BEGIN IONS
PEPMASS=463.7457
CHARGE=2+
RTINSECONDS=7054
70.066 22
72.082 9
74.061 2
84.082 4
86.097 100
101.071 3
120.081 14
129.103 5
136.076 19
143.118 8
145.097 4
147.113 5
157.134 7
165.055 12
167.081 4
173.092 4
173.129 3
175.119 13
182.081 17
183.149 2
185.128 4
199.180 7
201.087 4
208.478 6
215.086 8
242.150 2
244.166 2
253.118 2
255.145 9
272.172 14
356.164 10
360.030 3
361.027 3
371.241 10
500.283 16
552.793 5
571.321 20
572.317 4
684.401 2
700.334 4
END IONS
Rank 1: C(pyrocam)VLAEVPR
Probability: 0.75
Interpreted peaks: 70.066 -> imm(P), 72.082 -> imm(V), 86.097 -> imm(L/I), 157.134 -> internal LA-CO, 173.092 -> internal AE-CO, 175.119 -> y1, 185.128 -> internal LA, 201.087 -> internal AE, 215.086 -> a2, 255.145 -> y2-NH3, 272.172 -> y2, 356.164 -> b3, 371.241 -> y3, 500.283 -> y4, 571.321 -> y5, 684.401 -> y6

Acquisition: Sampled organism(s): Felis catus. Proteins were cut into peptides with trypsin. The spectra come from Q Exactive HF, and fragmentation was by HCD.